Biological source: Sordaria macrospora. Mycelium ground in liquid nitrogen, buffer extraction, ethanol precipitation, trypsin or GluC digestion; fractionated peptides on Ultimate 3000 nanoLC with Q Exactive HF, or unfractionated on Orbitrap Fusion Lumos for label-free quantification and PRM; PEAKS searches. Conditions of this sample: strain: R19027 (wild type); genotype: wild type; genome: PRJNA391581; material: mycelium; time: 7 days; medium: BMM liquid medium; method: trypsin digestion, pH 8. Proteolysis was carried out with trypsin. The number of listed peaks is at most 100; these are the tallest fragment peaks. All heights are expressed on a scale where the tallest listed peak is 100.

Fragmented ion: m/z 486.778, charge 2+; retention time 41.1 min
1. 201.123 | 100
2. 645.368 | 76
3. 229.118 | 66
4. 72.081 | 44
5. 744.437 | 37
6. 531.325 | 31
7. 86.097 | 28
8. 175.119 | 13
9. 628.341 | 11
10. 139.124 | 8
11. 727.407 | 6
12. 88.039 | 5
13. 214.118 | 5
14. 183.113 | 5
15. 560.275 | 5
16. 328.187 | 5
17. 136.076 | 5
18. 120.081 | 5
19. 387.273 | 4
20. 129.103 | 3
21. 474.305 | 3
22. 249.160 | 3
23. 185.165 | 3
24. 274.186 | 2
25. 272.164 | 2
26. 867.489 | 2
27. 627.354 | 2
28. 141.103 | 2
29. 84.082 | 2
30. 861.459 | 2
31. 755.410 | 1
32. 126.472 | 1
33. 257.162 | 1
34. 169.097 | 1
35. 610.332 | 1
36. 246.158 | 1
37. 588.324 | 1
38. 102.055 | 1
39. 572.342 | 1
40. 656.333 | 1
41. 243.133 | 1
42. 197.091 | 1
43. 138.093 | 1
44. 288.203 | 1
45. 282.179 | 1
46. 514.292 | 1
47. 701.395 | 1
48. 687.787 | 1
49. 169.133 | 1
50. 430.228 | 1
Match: DLVNGSLVR (prob. 99%)
Modifications: none
Calculated monoisotopic mass: 971.5400 Da
Bond coverage: 7 of 8
Measured neutral mass: 971.541 Da
Peak identities:
ion	m/z
y(1)	175.119
y(2)	274.186
y(3)	387.273
y(4)	474.305
y(5)	531.325
y(6)	645.368
y(7)	744.437
b(2)	229.118
b(3)	328.187
y(2)-NH3	257.162
y(6)-H2O	627.354
y(6)-NH3	628.341
y(7)-NH3	727.407
a(1)	88.039
a(2)	201.123
VN internal	214.118
immonium V	72.081
immonium L/I	86.097